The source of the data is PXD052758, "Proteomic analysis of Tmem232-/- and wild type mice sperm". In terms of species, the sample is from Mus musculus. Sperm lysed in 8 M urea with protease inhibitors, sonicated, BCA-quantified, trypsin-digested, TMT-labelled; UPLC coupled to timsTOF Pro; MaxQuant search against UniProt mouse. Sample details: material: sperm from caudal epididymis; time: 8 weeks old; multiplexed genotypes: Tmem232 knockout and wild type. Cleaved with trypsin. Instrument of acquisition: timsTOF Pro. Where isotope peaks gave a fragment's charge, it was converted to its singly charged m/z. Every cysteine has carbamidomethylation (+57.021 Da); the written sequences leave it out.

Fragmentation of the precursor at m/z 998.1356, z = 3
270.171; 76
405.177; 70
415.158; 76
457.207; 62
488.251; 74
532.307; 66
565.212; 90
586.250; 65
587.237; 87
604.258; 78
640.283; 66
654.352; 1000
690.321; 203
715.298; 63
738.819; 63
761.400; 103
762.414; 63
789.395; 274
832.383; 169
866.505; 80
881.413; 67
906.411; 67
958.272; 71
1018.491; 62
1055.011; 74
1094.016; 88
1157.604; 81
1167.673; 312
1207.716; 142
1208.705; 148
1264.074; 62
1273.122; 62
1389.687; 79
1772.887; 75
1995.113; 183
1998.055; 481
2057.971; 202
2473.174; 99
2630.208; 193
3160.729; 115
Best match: TNFSATANQWEIYDAYVDELEKQEK 0.60
Neutral mass: 2991.385 Da
Peak assignments: y4 532.307; y8 1018.491; y16 2057.971; y22 2630.208